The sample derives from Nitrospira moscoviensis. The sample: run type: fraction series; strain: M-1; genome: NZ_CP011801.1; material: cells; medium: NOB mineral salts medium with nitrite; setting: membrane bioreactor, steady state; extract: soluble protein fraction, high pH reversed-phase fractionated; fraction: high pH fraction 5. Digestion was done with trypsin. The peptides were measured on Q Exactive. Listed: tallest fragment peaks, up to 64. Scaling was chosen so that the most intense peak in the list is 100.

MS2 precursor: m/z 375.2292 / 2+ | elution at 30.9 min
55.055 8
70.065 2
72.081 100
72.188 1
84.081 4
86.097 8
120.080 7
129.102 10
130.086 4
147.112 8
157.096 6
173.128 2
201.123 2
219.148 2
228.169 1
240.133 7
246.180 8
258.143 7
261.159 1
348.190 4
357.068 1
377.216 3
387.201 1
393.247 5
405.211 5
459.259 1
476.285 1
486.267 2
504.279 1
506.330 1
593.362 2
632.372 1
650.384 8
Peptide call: VGSLFVK (prob. 0.99)
Modifications: none
Molecular formula: C36H60N8O9
Precursor mass error: -6.0 ppm
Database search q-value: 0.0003
Protein: CBS domain-containing protein (NITMOv2_1735, A0A0K2GB32)
Residues: 34-40
Measured neutral mass: 748.444 Da
Stretches of unproven order: none
Fragment annotation: imm V = 72.08; imm K-NH3 = 84.08; imm L/I = 86.10; imm F = 120.08; a(2) = 129.10; y(1)-NH3 = 130.09; y(1) = 147.11; b(2) = 157.10; SL-CO internal = 173.13; SL internal = 201.12; y(2)-H2O = 228.17; GSL-H2O internal = 240.13; y(2) = 246.18; GSL internal = 258.14; LF internal = 261.16; SLF internal = 348.19; y(3) = 393.25; GSLF internal = 405.21; a(5) = 476.29; b(5)-H2O = 486.27; b(5) = 504.28; y(4) = 506.33; y(5) = 593.36; y(6)-H2O = 632.37; y(6) = 650.38